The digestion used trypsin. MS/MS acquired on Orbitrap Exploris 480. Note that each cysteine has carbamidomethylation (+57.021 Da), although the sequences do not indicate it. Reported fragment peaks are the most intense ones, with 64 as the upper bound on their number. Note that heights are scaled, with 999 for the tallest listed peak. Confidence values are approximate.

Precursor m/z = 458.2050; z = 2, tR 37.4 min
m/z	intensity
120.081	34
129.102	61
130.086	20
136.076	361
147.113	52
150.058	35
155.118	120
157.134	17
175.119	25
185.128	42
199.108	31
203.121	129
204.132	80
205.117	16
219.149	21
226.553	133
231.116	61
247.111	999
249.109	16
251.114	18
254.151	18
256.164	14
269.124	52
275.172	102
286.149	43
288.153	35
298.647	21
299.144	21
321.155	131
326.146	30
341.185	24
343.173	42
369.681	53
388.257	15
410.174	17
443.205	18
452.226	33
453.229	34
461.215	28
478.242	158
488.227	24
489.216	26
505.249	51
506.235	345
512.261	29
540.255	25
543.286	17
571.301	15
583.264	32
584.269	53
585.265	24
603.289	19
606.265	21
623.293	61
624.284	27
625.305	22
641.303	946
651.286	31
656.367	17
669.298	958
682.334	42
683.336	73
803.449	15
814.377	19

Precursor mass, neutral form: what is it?
914.395 Da = 2 × (m/z − 1.00728).

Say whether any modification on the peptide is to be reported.
No modifications to list.

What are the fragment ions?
[(136.076, "imm(Y)"), (150.058, "y1"), (247.111, "y2"), (269.124, "b2-NH3"), (286.149, "b2"), (326.146, "b3-NH3"), (343.173, "b3"), (410.174, "y3"), (478.242, "a4"), (488.227, "b4-H2O"), (506.235, "b4"), (540.255, "int RGYY"), (641.303, "a5"), (651.286, "b5-H2O"), (669.298, "b5")]

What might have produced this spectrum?
* ERGYYPM [0.98]
Probably co-isolated: VMVMYGGR/2 at m/z 456.72, with y1 175.119, b2 231.116, y4 452.226, y5 583.264, b5 624.284, y6 682.334